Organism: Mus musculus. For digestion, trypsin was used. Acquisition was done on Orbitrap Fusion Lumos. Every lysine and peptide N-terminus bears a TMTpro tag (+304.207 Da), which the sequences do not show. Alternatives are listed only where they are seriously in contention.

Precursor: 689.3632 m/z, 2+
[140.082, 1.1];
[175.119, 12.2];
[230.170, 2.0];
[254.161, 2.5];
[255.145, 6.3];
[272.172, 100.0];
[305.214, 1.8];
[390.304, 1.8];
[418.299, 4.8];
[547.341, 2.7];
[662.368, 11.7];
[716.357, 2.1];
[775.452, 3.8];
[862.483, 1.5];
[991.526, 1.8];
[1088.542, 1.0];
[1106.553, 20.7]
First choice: LEDISEDPR
Reliability: very high
Modified residues: only the fixed ones | Cleavages seen: 8 of 8 | Protein match: Sodium/glucose cotransporter 2 (Slc5a2, Q923I7) | Residues: 638-646
Peak labels: [(272.172, "y2"), (1106.553, "b7"), (175.119, "y1"), (662.368, "b3"), (255.145, "y2-NH3"), (418.299, "b1"), (775.452, "b4"), (547.341, "b2"), (254.161, "y2-H2O"), (716.357, "y6"), (390.304, "a1"), (305.214, "tag ion"), (991.526, "b6"), (862.483, "b5"), (1088.542, "b7-H2O")]